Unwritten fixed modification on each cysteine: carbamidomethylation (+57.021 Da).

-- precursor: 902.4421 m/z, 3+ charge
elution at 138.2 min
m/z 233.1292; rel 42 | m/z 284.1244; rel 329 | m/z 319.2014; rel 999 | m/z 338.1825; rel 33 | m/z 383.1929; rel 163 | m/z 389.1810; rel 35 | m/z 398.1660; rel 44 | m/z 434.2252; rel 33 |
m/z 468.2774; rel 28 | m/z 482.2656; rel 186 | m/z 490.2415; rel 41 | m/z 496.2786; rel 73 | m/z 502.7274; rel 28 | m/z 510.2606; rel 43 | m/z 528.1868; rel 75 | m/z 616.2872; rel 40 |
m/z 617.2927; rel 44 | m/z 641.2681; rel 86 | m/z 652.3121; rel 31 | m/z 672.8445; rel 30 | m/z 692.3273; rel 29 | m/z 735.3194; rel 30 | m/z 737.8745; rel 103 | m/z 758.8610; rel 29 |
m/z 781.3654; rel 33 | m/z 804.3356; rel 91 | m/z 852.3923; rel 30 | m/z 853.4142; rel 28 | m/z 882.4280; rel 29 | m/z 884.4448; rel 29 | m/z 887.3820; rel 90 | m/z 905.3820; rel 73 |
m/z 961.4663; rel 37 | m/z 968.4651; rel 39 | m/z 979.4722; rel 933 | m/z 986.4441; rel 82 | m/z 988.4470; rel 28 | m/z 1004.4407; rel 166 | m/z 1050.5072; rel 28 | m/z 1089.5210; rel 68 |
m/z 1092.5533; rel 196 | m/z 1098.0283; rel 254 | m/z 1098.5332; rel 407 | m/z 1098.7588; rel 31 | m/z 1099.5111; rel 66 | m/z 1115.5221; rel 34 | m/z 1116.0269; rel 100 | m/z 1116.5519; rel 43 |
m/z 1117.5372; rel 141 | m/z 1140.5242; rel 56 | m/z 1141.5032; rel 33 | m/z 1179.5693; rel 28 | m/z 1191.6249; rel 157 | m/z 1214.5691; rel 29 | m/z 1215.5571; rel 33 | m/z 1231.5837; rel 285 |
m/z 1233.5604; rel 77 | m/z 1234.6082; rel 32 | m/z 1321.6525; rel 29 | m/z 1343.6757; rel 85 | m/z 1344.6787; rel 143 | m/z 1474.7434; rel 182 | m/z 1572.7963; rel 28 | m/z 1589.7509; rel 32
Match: NM[Oxidation]HEIYTVLNPGEVLPTAFEASEK - confident, 99%
PTMs: oxidation on M2
Share of listed intensity explained: 54%
Taxon: Homo sapiens
Measured neutral mass: 2704.304 Da
Residues whose order the peaks leave open: N1-E4, P11-E13, A18-E20, A21-K24
Ion assignments: 284.1244 int(PGE); 383.1929 int(PGEV); 398.1660 int(NPGE); 434.2252 y4; 490.2415 y9++; 496.2786 int(PGEVL); 502.7274 b8++; 528.1868 b4; 616.2872 b10++; 617.2927 int(PTAFEA); 641.2681 b5; 692.3273 y6-H2O; 737.8745 y14++; 781.3654 y7; 804.3356 b6; 882.4280 y8; 887.3820 b7-H2O; 905.3820 b7; 961.4663 y9-H2O; 979.4722 y9; 986.4441 b8-H2O; 1004.4407 b8; 1092.5533 y10; 1099.5111 b9-H2O; 1117.5372 b9; 1191.6249 y11; 1214.5691 b10-NH3; 1231.5837 b10; 1321.6525 b12-CH4SO; 1474.7434 y14

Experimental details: The sample was prepared from Homo sapiens. Recorded for this sample: strain: OVCAR433; material: exosomes from cell culture; health: epithelial ovarian cancer; method: Q Exactive LC-MS/MS. Tandem mass spectra were obtained by HCD.